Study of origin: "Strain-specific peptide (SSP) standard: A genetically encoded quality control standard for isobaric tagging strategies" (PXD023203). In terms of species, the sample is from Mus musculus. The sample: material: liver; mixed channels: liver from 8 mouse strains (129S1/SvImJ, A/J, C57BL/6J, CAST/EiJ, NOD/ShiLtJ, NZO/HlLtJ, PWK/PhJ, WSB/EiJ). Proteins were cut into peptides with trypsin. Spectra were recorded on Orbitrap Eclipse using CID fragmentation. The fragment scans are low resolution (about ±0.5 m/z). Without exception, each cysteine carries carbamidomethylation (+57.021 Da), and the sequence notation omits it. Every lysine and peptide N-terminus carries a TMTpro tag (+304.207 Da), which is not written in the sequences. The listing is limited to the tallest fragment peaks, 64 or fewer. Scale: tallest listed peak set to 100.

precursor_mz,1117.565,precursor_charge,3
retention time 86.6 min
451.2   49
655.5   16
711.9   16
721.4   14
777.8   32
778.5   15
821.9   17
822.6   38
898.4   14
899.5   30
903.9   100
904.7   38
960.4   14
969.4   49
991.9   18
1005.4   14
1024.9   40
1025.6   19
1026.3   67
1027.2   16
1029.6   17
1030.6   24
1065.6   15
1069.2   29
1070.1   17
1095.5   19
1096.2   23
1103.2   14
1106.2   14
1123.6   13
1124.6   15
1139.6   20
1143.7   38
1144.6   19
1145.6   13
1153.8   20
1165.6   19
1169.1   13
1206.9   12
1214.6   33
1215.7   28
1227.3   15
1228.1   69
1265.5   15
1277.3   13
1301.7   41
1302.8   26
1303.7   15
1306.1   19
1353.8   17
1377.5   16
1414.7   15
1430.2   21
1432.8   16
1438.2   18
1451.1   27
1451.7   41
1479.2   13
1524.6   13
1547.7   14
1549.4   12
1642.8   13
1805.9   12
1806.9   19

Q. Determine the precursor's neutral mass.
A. Neutral mass = 3 × (m/z − 1.00728) = 3349.673 Da.

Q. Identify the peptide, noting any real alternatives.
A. {"MAILQYVTESMAYMLSANMDQGFK": "99%"}

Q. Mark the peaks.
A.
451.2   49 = y1
655.5   16 = y3
711.9   16 = n/a
721.4   14 = n/a
777.8   32 = n/a
778.5   15 = n/a
821.9   17 = b12++
822.6   38 = n/a
898.4   14 = y5
899.5   30 = n/a
903.9   100 = b13++
904.7   38 = n/a
960.4   14 = n/a
969.4   49 = b14++
991.9   18 = n/a
1005.4   14 = n/a
1024.9   40 = n/a
1025.6   19 = b15++
1026.3   67 = n/a
1027.2   16 = n/a
1029.6   17 = y6
1030.6   24 = n/a
1065.6   15 = n/a
1069.2   29 = b16++
1070.1   17 = n/a
1095.5   19 = n/a
1096.2   23 = n/a
1103.2   14 = n/a
1106.2   14 = n/a
1123.6   13 = b7
1124.6   15 = n/a
1139.6   20 = n/a
1143.7   38 = y7
1144.6   19 = y7 isotope
1145.6   13 = n/a
1153.8   20 = n/a
1165.6   19 = n/a
1169.1   13 = n/a
1206.9   12 = n/a
1214.6   33 = y8
1215.7   28 = y8 isotope
1227.3   15 = b19++
1228.1   69 = n/a
1265.5   15 = n/a
1277.3   13 = n/a
1301.7   41 = y9
1302.8   26 = y9 isotope
1303.7   15 = n/a
1306.1   19 = n/a
1353.8   17 = b9
1377.5   16 = b22++
1414.7   15 = y10
1430.2   21 = n/a
1432.8   16 = n/a
1438.2   18 = n/a
1451.1   27 = b23++
1451.7   41 = n/a
1479.2   13 = n/a
1524.6   13 = n/a
1547.7   14 = n/a
1549.4   12 = n/a
1642.8   13 = b12
1805.9   12 = b13
1806.9   19 = n/a

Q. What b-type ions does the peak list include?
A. b7, b9, b12, b13, b14, b15, b16, b19, b22 and b23.